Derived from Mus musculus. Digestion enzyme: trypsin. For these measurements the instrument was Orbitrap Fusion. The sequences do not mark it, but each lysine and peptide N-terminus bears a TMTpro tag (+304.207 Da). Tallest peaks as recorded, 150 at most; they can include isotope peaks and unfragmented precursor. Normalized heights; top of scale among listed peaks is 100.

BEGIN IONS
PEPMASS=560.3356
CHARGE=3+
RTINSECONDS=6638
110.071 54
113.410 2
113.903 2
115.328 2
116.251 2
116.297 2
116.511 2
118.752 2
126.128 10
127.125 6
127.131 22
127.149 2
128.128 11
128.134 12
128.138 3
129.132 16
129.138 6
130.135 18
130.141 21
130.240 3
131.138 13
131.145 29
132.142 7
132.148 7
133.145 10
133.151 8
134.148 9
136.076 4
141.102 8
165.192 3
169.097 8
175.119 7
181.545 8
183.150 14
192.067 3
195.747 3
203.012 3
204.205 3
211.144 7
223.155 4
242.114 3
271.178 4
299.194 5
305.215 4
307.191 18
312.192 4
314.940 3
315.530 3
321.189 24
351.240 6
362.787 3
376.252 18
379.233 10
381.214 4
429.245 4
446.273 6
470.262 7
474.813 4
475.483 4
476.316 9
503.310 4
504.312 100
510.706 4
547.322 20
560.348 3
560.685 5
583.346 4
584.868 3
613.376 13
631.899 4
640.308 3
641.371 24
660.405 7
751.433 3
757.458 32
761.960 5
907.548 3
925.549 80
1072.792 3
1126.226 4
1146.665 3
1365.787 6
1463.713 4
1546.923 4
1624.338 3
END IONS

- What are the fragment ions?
  y1 175.119, y4 446.273, y5 547.322, y6 660.405, y7 757.458, y7++ 379.233, y9 925.549, b1 376.252, b2 504.312, b3 641.371, b3++ 321.189, y2-NH3 271.178, y4-NH3 429.245, a2 476.316, a3 613.376, int. PA-CO 141.102, int. PA 169.097, int. LP-CO 183.150, int. LP 211.144, int. PIT 312.192, int. PITSA 470.262, int. PITSAL 583.346, Imm-H 110.071, intact tag 305.215, tag reporter 126.128, tag reporter 127.125, tag reporter 127.131, tag reporter 128.128, tag reporter 128.134, tag reporter 128.138, tag reporter 129.132, tag reporter 129.138, tag reporter 130.135, tag reporter 130.141, tag reporter 131.138, tag reporter 131.145, tag reporter 132.142, tag reporter 132.148, tag reporter 133.145, tag reporter 133.151, tag reporter 134.148

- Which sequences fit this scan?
  AQHLPAPITSALR
Confidence: 0.99